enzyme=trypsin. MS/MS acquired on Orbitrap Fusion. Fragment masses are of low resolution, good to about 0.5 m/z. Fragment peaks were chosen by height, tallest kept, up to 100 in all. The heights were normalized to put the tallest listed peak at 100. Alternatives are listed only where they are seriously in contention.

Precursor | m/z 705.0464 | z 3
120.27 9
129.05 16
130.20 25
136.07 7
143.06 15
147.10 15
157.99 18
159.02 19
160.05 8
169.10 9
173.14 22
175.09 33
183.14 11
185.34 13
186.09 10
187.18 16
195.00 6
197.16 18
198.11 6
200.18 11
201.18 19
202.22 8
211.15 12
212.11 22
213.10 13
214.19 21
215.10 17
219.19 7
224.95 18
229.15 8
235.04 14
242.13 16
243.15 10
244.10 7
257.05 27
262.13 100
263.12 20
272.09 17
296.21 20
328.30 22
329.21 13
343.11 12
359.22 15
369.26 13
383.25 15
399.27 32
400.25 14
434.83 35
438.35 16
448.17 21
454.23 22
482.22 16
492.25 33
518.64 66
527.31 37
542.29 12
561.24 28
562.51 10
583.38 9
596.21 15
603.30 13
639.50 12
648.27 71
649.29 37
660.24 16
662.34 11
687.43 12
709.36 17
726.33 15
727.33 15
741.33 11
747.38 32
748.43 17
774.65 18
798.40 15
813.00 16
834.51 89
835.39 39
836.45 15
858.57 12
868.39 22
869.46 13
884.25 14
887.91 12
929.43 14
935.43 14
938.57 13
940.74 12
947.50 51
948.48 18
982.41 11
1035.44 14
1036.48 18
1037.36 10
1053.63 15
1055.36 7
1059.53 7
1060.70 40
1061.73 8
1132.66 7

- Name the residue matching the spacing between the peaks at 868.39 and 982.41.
  The gap equals 114.02 and corresponds to asparagine (N), which has a residue mass of 114.04.

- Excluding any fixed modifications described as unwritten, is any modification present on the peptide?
  The answer is no.

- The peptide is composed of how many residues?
  The peptide is 21 residues long.

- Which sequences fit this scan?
  QLNDALAAANALLSVSLADSR
Match confidence: confident, 99%
Next best: -

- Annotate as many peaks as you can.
  y1 at 175.09 | b2 at 242.13 | y2 at 262.13 | b8(2+) at 399.27 | b9(2+) at 434.83 | y4 at 448.17 | b10(2+) at 492.25 | b11(2+) at 527.31 | b5 at 542.29 | y5 at 561.24 | y6 at 648.27 | y6 iso1 at 649.29 | b7-NH3 at 709.36 | b7 at 726.33 | y7 at 747.38 | y7 iso1 at 748.43 | y8 at 834.51 | y8 iso1 at 835.39 | b9 at 868.39 | b9 iso1 at 869.46 | y9-H2O at 929.43 | y9 at 947.50 | y9 iso1 at 948.48 | b10 at 982.41 | y10 at 1060.70 | y10 iso1 at 1061.73

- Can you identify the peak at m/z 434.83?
  The ion observed at m/z 434.83 is b9(2+). It represents the first 9 residues (QLNDALAAA), charge 2+.